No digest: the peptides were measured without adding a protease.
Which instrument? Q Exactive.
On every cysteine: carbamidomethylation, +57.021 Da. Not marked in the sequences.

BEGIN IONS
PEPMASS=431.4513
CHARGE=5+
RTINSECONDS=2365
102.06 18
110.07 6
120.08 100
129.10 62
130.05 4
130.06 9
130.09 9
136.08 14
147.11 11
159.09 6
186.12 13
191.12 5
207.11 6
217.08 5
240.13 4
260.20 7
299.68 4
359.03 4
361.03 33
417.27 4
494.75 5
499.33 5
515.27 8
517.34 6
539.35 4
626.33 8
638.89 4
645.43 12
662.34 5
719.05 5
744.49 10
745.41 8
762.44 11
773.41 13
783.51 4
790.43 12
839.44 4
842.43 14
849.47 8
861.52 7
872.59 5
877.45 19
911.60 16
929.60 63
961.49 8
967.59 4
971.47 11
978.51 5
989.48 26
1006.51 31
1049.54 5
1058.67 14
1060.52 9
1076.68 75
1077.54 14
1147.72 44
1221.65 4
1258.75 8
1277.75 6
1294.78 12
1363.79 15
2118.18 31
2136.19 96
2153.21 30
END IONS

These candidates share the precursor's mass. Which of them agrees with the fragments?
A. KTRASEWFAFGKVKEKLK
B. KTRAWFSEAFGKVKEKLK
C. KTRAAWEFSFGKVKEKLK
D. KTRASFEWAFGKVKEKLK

Answer: B
Looking at matched b and y ions, we get 12 for A, 15 for B, 9 for C and 11 for D.

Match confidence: secure, 99%
Peak labels: 102.06 [immonium E], 120.08 [immonium F], 129.10 [y1-H2O], 130.09 [y1-NH3], 147.11 [y1], 159.09 [immonium W], 186.12 [int. GK], 217.08 [int. SE], 260.20 [y2], 494.75 [b8-H2O²⁺], 499.33 [y4-H2O], 515.27 [int. TRAW], 517.34 [y4], 626.33 [b5-NH3], 638.89 [y11²⁺], 645.43 [y5], 744.49 [y6], 762.44 [a6], 773.41 [b6-NH3], 790.43 [b6], 849.47 [a7], 872.59 [y7], 877.45 [b7], 911.60 [y8-H2O], 929.60 [y8], 978.51 [a8], 989.48 [b8-NH3], 1006.51 [b8], 1049.54 [a9], 1058.67 [y9-H2O], 1060.52 [b9-NH3], 1076.68 [y9], 1077.54 [b9], 1147.72 [y10], 1258.75 [y11-H2O], 1363.79 [y12], 2153.21 [precursor]